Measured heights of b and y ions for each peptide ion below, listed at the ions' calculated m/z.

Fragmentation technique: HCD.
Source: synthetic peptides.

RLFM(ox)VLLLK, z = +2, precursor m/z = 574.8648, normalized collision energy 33
147.1128  771 <y(1)>;
260.1969  582 <y(2)>;
282.6518  227 <b(4) 2+>;
332.1860  184 <b(5) 2+>;
373.2809  116 <y(3)>;
388.7280  202 <b(6) 2+>;
417.2609  33 <b(3)>;
445.2701  36 <b(7) 2+>;
486.3650  63 <y(4)>;
564.2963  227 <b(4)>;
663.3647  769 <b(5)>;
776.4487  704 <b(6)>;
889.5328  1000 <b(7)>;
1002.6169  399 <b(8)>

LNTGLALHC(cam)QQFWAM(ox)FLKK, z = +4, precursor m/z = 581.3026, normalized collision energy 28
147.1128  162 <y(1)>;
228.1343  612 <b(2)>;
228.1367  612 <y(5) 3+>;
275.2078  135 <y(2)>;
329.1819  90 <b(3)>;
341.7014  30 <y(5) 2+>;
377.2200  65 <y(6) 2+>;
386.2034  40 <b(4)>;
388.2918  52 <y(3)>;
470.2597  161 <y(7) 2+>;
535.3602  119 <y(4)>;
543.7939  106 <y(8) 2+>;
547.2673  86 <y(12) 3+>;
554.7820  41 <b(10) 2+>;
584.9619  74 <y(13) 3+>;
607.8232  37 <y(9) 2+>;
608.6410  234 <y(14) 3+>;
618.8113  53 <b(11) 2+>;
646.3357  183 <y(15) 3+>;
665.3428  476 <y(16) 3+>;
682.3956  219 <y(5)>;
692.3455  34 <b(12) 2+>;
699.0254  1000 <y(17) 3+>;
726.0325  199 <b(18) 3+>;
737.0397  323 <y(18) 3+>;
751.8678  155 <y(11) 2+>;
753.4327  511 <y(6)>;
820.3972  323 <y(12) 2+>;
820.9037  263 <b(14) 2+>;
876.9393  174 <y(13) 2+>;
912.4578  314 <y(14) 2+>;
939.5121  393 <y(7)>;
968.9999  91 <y(15) 2+>;
997.5106  309 <y(16) 2+>;
1086.5804  136 <y(8)>;
1214.6390  13 <y(9)>

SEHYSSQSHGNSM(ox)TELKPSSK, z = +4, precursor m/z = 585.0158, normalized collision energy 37
147.1128  160 <y(1)>;
217.0819  163 <b(2)>;
234.1448  200 <y(2)>;
321.1768  116 <y(3)>;
330.2080  25 <y(6) 2+>;
354.1408  274 <b(3)>;
418.2296  1000 <y(4)>;
445.2531  32 <y(8) 2+>;
517.2039  88 <b(14) 3+>;
517.2042  88 <b(4)>;
546.3246  213 <y(5)>;
550.7232  76 <b(10) 2+>;
604.2361  91 <b(5)>;
607.7447  139 <b(11) 2+>;
651.2607  240 <b(12) 2+>;
659.4086  191 <y(6)>;
691.2682  87 <b(6)>;
724.7784  89 <b(13) 2+>;
788.4512  72 <y(7)>;
819.3268  38 <b(7)>;
839.8235  44 <b(15) 2+>;
889.4989  110 <y(8)>;
906.3588  48 <b(8)>

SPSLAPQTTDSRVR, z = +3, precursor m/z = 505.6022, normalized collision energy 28
175.1190  128 <y(1)>;
185.0921  277 <b(2)>;
259.1639  96 <y(4) 2+>;
272.1241  96 <b(3)>;
367.2012  71 <y(6) 2+>;
385.2082  59 <b(4)>;
456.2453  83 <b(5)>;
481.7543  27 <y(8) 2+>;
517.3205  28 <y(4)>;
530.2807  939 <y(9) 2+>;
565.7993  732 <y(10) 2+>;
622.3413  357 <y(11) 2+>;
665.8573  1000 <y(12) 2+>;
670.8439  52 <b(13) 2+>;
714.3837  66 <y(13) 2+>